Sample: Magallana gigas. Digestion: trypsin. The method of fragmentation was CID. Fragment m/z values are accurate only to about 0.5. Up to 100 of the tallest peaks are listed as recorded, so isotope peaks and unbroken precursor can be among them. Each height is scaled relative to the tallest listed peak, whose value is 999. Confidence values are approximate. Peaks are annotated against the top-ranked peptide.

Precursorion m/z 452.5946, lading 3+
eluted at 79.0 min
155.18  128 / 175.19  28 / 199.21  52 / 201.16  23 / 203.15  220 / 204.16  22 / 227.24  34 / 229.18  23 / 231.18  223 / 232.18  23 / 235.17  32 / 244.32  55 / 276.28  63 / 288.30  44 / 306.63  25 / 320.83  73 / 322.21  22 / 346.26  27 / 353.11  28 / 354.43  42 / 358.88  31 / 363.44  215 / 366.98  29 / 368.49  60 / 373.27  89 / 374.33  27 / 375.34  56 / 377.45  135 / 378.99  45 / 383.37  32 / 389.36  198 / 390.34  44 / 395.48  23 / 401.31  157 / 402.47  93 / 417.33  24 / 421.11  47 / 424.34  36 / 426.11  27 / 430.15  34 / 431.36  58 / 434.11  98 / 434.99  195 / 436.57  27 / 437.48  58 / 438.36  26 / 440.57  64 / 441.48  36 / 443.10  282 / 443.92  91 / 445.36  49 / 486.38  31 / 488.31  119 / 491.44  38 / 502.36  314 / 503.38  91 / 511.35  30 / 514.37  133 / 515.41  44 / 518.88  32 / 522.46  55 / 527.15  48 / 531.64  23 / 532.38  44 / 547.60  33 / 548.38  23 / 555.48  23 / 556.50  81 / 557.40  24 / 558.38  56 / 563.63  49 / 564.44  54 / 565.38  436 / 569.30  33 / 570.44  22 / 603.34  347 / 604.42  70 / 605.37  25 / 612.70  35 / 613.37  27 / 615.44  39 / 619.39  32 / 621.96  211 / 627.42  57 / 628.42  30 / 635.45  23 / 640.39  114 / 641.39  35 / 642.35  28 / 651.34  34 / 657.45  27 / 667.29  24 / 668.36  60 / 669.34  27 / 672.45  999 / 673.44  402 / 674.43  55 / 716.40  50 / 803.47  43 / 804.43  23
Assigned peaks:
565.38 → y9^2
603.34 → y5
621.96 → y10^2
434.99 → b7^2
377.45 → b6^2 or y9^3
488.31 → y4
640.39 → b5
604.42 → y5 iso1
716.40 → y6
641.39 → b5 iso1
383.37 → b3
511.35 → b4
Potential peptides:
1. LLRQELDLMPK, probability 99%
Modified residues: none
Calculated monoisotopic mass: 1354.7643 Da
Precursor error: -1.7 ppm
Share of listed intensity explained: 22%
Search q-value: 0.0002
Precursor neutral mass: 1354.762 Da
Order not shown by the fragments: L8-K11